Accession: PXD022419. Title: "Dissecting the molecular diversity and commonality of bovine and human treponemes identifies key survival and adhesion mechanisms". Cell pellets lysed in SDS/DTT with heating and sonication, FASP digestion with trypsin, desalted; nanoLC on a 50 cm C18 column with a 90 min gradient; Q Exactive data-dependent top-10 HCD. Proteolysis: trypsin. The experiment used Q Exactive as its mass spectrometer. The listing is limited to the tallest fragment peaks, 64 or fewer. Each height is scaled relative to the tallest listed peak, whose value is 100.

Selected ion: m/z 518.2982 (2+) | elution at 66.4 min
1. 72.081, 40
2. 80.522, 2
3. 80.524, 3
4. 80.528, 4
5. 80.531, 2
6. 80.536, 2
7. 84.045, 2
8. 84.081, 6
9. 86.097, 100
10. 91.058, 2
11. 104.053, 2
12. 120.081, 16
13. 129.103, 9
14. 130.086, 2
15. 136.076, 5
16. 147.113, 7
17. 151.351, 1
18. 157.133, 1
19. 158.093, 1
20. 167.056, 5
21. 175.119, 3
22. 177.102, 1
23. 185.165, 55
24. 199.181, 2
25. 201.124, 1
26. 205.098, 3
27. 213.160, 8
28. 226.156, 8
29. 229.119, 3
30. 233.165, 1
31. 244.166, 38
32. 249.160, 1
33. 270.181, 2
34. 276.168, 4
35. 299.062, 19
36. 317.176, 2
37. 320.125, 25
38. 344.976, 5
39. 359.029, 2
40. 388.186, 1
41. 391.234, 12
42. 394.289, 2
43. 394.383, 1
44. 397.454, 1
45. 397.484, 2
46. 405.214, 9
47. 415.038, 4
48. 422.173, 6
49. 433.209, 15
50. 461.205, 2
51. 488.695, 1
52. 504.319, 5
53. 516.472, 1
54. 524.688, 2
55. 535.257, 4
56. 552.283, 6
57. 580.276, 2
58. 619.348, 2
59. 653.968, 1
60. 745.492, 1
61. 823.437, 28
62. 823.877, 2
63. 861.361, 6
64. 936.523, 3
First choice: VIGFDLFPK
Assignment confidence: 0.50
Alternative assignments: VIGFDIFPK 0.50
These differ only by I and L, which have the same mass.
Precursor neutral mass: 1034.582 Da
Fragment annotation under the best match: imm. L/I (86.097), a2 (185.165), imm. V (72.081), y2 (244.166), y7 (823.437), GFD internal (320.125), imm. F (120.081), IGFD internal (433.209), y3 (391.234), y1-H2O (129.103), b2 (213.160), y2-H2O (226.156), y1 (147.113), imm. K-NH3 (84.081), y4 (504.319), GF internal (205.098), DL internal (229.119), y8 (936.523), y5 (619.348), y1-NH3 (130.086), b3 (270.181), GF-CO internal (177.102), DL-CO internal (201.124)